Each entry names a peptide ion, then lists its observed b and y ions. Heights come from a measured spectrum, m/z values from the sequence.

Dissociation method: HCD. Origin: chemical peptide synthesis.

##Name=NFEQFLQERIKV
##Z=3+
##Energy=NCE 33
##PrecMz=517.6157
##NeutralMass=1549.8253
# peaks
118.086[90] [y_1],246.181[270] [y_2],262.119[310] [b_2],322.708[20] [y_5^2+],359.265[30] [y_3],
386.737[130] [y_6^2+],391.161[140] [b_3],443.279[290] [y_7^2+],515.366[250] [y_4],516.814[430] [y_8^2+],
519.220[20] [b_4],580.843[380] [y_9^2+],644.409[490] [y_5],645.364[380] [y_10^2+],718.898[110] [y_11^2+],
772.468[999] [y_6],885.552[809] [y_7],1032.620[579] [y_8],1160.679[50] [y_9]

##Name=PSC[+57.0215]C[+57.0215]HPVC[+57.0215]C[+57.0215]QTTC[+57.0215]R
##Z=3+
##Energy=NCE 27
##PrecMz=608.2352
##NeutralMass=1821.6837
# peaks
175.119[43] [y_1],185.092[109] [b_2],321.610[109] [b_5^2+],370.136[65] [b_6^2+],419.670[195] [b_7^2+],
436.197[65] [y_3],493.186[87] [y_7^2+],499.686[130] [b_8^2+],505.153[43] [b_4],537.245[174] [y_4],
591.247[543] [y_9^2+],642.212[391] [b_5],659.776[87] [y_10^2+],665.304[130] [y_5],739.791[43] [y_11^2+],
819.807[282] [y_12^2+],825.334[217] [y_6],838.333[87] [b_7],863.323[999] [y_13^2+],985.365[456] [y_7],
1181.486[239] [y_9]

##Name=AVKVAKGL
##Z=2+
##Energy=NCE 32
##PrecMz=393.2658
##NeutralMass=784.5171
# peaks
132.102[140] [y_1],171.113[290] [b_2],189.123[170] [y_2],299.208[310] [b_3],308.213[529] [y_6^2+],
317.218[589] [y_3],357.747[140] [y_7^2+],388.255[589] [y_4],398.276[190] [b_4],469.313[130] [b_5],
487.324[689] [y_5],597.408[40] [b_6],615.419[999] [y_6],714.487[30] [y_7]

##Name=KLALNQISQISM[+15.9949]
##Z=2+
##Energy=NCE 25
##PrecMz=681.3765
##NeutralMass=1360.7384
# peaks
166.053[350] [y_1],242.186[20] [b_2],253.085[999] [y_2],313.223[30] [b_3],366.169[170] [y_3],
391.250[20] [b_7^2+],426.307[60] [b_4],434.766[10] [b_8^2+],494.228[40] [y_4],498.795[50] [b_9^2+],
555.338[50] [b_10^2+],581.260[130] [y_5],598.854[60] [b_11^2+],668.409[70] [b_6],694.344[40] [y_6],
781.493[220] [b_7],822.403[20] [y_7],868.525[100] [b_8],936.445[30] [y_8],996.584[260] [b_9],
1049.530[20] [y_9],1109.668[569] [b_10],1196.700[150] [b_11]